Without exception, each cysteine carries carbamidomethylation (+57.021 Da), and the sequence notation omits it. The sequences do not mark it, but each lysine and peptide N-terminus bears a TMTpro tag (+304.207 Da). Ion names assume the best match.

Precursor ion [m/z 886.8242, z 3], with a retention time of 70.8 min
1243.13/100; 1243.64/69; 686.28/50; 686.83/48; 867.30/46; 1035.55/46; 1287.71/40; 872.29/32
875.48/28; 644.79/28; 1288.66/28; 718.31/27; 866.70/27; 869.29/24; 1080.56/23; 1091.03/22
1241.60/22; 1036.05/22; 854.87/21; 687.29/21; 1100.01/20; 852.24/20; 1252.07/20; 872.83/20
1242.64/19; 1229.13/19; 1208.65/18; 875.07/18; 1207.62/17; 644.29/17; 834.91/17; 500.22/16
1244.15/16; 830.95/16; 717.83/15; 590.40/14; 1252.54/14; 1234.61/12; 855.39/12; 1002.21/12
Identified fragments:
| m/z | ion |
|---|---|
| 500.22 | y4 |
| 590.40 | b2 |
| 644.29 | b9++ |
| 686.28 | y11++ |
| 718.31 | b10++ |
| 830.95 | b12++ |
| 1002.21 | b15++ |
| 1035.55 | y18++ |
| 1080.56 | b16++ |
| 1100.01 | y19++ |
| 1243.13 | b19++ |
| 1287.71 | b9 |
| 1288.66 | b9 13C |
Candidate: REPITGISEFPQLTERPVER (confidence 90%)
Modifications: only the fixed ones
Mass error: +1.7 ppm
Explained intensity: 39%
Cleavages seen: 8 of 19
Protein match: Methylmalonyl-CoA mutase (KY5_0405, A0A291Q1M1)
Position in protein: 440-459
Protein's organism: Streptomyces formicae
Observed mass: 2657.451 Da

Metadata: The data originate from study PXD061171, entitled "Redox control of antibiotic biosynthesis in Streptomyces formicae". In terms of species, the sample is from Streptomyces formicae. Sample conditions: material: whole-cell biomass; medium: SFM agar; time: 5 days growth. Proteins were proteolysed with trypsin. Acquired on Orbitrap Eclipse with CID. The fragment scans are low resolution (about ±0.5 m/z).